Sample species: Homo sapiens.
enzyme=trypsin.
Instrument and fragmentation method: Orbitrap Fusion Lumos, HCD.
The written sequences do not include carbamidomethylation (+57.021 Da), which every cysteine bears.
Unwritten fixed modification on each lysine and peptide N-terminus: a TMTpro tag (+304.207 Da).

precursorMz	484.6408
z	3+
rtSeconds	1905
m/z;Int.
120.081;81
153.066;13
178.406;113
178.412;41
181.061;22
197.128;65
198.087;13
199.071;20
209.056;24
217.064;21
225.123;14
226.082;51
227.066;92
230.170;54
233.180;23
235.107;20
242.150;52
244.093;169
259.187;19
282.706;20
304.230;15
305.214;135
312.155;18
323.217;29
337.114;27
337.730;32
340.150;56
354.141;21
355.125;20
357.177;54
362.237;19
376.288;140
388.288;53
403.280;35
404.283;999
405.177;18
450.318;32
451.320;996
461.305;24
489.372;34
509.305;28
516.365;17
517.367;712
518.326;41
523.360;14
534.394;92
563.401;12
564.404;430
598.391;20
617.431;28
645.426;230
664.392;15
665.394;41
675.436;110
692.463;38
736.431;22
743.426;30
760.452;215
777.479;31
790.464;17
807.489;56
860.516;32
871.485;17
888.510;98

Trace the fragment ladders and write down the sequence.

The precursor appears at m/z 484.6408 with charge 3+; its neutral mass is 1450.901 Da.

y series | from C-terminus | start H2O + H+ (19.018):
y1 451.320: +432.302 = K(+304.21)
y2 564.404: +113.084 = L/I
y3 692.463: +128.059 = Q
y4 807.489: +115.026 = D
Gap between the last y ion and the whole peptide (MH+): 644.42 = an unassigned stretch

Series: b; read from: N-terminus; start: a proton (1.007):
b1 404.283: +403.276 = V with the terminal +304.21
b2 517.367: +113.084 = L/I
b3 645.426: +128.059 = Q
b4 760.452: +115.026 = D
b5 888.510: +128.058 = Q
Delta mass, final b ion to full peptide (MH+ minus water): 545.39 = a gap (could be K(+304.21) + L/I, in either order)

The matched peptide is VLQDQLK, calculated mass 1450.900 Da. Telling L from I takes more than these masses.

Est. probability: 99%
Assigned peaks: 451.320 = y(1) | 564.404 = y(2) | 282.706 = y(2)^2+ | 692.463 = y(3) | 807.489 = y(4) | 404.283 = b(1) | 517.367 = b(2) | 645.426 = b(3) | 760.452 = b(4) | 888.510 = b(5) | 675.436 = y(3)-NH3 | 790.464 = y(4)-NH3 | 743.426 = b(4)-NH3 | 871.485 = b(5)-NH3 | 376.288 = a(1) | 489.372 = a(2) | 617.431 = a(3) | 860.516 = a(5) | 242.150 = int(LQ) | 244.093 = int(QD) | 357.177 = int(LQD) | 305.214 = whole tag